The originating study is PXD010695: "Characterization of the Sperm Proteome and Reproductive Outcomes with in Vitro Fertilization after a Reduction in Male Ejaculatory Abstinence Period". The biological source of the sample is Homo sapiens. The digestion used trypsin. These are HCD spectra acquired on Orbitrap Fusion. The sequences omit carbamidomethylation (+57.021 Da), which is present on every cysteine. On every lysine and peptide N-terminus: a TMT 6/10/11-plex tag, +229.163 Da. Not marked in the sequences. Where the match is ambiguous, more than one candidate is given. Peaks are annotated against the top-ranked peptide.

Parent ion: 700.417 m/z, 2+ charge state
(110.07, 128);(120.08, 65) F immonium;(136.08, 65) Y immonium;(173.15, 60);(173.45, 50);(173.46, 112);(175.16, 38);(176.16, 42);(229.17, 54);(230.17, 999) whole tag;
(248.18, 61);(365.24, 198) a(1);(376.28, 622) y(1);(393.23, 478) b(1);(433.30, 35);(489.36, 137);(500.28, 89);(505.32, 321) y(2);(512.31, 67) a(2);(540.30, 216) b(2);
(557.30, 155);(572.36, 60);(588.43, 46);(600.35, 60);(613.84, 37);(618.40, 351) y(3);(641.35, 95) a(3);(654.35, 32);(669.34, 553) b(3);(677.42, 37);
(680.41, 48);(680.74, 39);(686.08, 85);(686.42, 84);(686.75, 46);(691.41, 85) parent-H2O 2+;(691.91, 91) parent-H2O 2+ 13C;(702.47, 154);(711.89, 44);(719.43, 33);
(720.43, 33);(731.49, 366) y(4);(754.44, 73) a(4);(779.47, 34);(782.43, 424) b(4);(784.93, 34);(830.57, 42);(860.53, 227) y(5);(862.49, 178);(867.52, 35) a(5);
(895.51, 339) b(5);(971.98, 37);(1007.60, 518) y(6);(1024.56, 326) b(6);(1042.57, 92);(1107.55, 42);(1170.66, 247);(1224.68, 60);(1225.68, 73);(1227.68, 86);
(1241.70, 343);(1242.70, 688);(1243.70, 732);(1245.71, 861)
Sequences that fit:
1. YFELLEK	confident, 99%
Modifications: only the fixed ones; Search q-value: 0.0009; From protein: Cation channel sperm-associated protein 2 (CATSPER2, Q96P56); Protein's organism: Homo sapiens; Precursor neutral mass: 1398.819 Da; Order not shown by the fragments: none